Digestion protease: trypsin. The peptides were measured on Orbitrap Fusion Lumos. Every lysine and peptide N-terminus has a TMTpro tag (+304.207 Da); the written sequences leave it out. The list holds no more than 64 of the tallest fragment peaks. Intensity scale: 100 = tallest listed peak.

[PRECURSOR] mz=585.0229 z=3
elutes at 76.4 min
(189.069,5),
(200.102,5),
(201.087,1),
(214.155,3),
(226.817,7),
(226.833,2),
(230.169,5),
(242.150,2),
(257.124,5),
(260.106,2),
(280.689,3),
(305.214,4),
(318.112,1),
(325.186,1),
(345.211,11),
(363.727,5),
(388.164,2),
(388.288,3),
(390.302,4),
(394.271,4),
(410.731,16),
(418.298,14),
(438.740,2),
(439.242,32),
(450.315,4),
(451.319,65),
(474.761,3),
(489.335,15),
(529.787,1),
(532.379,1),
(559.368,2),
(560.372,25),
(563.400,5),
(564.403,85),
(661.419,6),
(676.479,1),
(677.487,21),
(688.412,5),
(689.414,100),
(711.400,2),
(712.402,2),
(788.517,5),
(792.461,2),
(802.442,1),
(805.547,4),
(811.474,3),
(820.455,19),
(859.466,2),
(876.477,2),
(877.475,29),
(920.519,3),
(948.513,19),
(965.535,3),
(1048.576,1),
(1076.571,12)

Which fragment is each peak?
451.319 (y1); 564.403 (y2); 677.487 (y3); 805.547 (y4); 418.298 (b1); 489.335 (b2); 560.372 (b3); 689.414 (b4); 820.455 (b5); 877.475 (b6); 948.513 (b7); 1076.571 (b8); 788.517 (y4-NH3); 802.442 (b5-H2O); 859.466 (b6-H2O); 390.302 (a1); 532.379 (a3); 661.419 (a4); 792.461 (a5); 920.519 (a7); 1048.576 (a8); 189.069 (int. MG); 200.102 (int. AQ); 201.087 (int. AE); 214.155 (int. QI-CO); 242.150 (int. QI); 257.124 (int. GAQ); 260.106 (int. MGA); 318.112 (int. EMG); 388.164 (int. MGAQ); 305.214 (intact tag)

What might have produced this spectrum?
IAAEMGAQIIK (0.99)

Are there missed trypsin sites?
No site was missed.

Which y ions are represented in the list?
y1, y2, y3 and y4.

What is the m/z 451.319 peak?
m/z 451.319 is due to y1, that is, the last residue (K), charge 1+.

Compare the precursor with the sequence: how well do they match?
Since the calculated m/z is 585.0228, the error works out to +0.2 ppm.